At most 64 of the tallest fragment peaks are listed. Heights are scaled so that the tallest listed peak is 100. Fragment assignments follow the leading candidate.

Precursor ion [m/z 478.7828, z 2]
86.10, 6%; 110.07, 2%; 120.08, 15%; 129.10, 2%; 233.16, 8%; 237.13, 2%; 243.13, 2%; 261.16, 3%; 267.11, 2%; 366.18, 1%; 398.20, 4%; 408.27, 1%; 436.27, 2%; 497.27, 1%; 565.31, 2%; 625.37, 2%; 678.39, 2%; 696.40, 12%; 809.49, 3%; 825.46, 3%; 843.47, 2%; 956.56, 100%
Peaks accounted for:
| m/z | ion |
|---|---|
| 956.56 | precursor |
| 120.08 | F immonium |
| 696.40 | y6 |
| 233.16 | a2 |
| 86.10 | L/I immonium |
| 398.20 | y3 |
| 809.49 | y7 |
| 261.16 | b2 |
| 825.46 | b7 |
| 110.07 | H immonium |
| 436.27 | int. AKVH |
| 678.39 | y6-H2O |
| 243.13 | y2-H2O |
| 625.37 | y5 |
| 497.27 | y4 |
| 366.18 | int. VHE |
Candidates:
1. FLAKVHEL | 99%
Mods: none | Precursor mass error: +2.0 ppm | Bonds covered: 6 of 7 | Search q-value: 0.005 | Order taken from the database: H6-E7

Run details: The sample was taken from Homo sapiens. Sample conditions: run type: fraction series; strain: SK-N-MC expressing HLA-A*02:01; material: cells; health: Ewing sarcoma; treatment: untreated; extract: HLA class I peptides (bb7.2 immunoprecipitation); fraction: 9. The analysis was done without digesting the sample with a protease. Instrument used: Orbitrap Fusion.